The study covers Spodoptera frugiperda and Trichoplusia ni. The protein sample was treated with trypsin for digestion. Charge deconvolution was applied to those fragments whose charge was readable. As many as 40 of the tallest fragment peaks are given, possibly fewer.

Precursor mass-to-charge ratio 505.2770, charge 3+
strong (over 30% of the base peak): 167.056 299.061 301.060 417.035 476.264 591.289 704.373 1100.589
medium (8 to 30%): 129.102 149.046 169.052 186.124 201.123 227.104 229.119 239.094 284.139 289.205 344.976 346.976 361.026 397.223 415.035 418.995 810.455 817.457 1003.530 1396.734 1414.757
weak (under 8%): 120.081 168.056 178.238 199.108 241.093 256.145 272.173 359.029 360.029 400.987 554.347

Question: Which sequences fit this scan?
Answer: VEGKPWLLDGFPR [secure, 99%]

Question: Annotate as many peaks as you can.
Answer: 120.081 immonium F, 186.124 int. GK, 199.108 b4-17(2+), 201.123 a2, 229.119 b2, 256.145 b5(2+), 272.173 y2, 284.139 int. PW, 397.223 int. PWL, 476.264 y4, 591.289 y5, 704.373 y6, 810.455 b7, 817.457 y7, 1003.530 y8, 1100.589 y9, 1396.734 y12-18, 1414.757 y12